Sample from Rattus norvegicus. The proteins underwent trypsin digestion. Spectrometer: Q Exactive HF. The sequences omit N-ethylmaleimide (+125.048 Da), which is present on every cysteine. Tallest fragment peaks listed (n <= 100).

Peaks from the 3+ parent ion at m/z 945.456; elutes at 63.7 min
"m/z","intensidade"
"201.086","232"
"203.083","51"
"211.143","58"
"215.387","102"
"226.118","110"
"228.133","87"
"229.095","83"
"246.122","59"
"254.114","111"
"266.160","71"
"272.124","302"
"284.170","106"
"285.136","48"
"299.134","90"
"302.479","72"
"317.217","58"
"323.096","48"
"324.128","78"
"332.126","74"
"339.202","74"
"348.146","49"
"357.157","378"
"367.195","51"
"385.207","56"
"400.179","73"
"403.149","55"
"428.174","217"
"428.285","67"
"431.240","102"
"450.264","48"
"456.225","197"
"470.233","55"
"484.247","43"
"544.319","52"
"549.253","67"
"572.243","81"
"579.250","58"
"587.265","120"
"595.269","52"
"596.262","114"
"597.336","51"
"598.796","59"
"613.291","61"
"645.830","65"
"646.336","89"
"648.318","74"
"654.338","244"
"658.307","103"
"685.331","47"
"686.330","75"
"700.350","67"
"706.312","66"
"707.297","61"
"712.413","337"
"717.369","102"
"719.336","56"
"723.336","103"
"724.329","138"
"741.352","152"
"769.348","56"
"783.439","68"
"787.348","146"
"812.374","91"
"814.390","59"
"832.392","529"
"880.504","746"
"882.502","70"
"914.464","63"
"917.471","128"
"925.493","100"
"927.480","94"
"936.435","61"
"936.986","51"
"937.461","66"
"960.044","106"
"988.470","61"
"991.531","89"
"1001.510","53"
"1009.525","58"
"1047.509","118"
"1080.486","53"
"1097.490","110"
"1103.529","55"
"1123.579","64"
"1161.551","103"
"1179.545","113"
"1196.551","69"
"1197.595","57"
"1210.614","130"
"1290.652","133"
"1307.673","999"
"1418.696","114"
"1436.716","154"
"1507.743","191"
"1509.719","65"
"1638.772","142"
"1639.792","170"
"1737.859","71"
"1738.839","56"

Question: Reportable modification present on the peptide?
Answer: None.

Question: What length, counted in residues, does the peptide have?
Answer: 26 residues long.

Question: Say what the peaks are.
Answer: y(2) +HK = 284.170, y(3) +F = 431.240, y(4) +L = 544.319, y(6) +PA = 712.413, y(7) +A = 783.439, y(8) +P = 880.504, y(10) +NE = 1123.579, y(11) +S = 1210.614, y(12) +P = 1307.673, y(12)^2+ = 654.338, y(13) +E = 1436.716, y(14) +A = 1507.743, y(15) +M = 1638.772, y(16) +V = 1737.859, y(19)^2+ +PMQ = 1047.509, b(2) +EA = 201.086, b(3) +A = 272.124, b(4) +L = 385.207, b(6) +NN = 613.291, b(7) +Q = 741.352, b(10) +PMQ = 1097.490, b(11) +V = 1196.551, y(2)-H2O = 266.160, y(9)-H2O = 991.531, y(12)-NH3 = 1290.652, y(12)-NH3^2+ = 645.830, y(13)-H2O = 1418.696, b(3)-H2O = 254.114, b(4)-H2O = 367.195, b(6)-NH3 = 596.262, b(7)-H2O = 723.336, b(7)-NH3 = 724.329, b(10)-NH3 = 1080.486, b(11)-NH3 = 1179.545, int(MA) = 203.083, int(QP) = 226.118, int(LN) = 228.133, int(FH) = 285.136, int(PSN) = 299.134, int(MAE) = 332.126, int(QPM) = 357.157, int(EPSN) = 428.174, int(PMQV) = 456.225, int(LNNQ) = 470.233, int(PMQVM) = 587.265, int(PAPALF) = 597.336, int(PMQVMA) = 658.307, y(12)-NH3^2+ isotope = 646.336

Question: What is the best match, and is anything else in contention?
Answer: EAALNNQPMQVMAEPSNEPAPALFHK (confidence 0.99)

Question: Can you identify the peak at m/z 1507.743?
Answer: You are looking at y(14) at m/z 1507.743, which corresponds to the last 14 residues (AEPSNEPAPALFHK), charge 1+.

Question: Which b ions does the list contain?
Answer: b2, b3, b4, b6, b7, b10 and b11.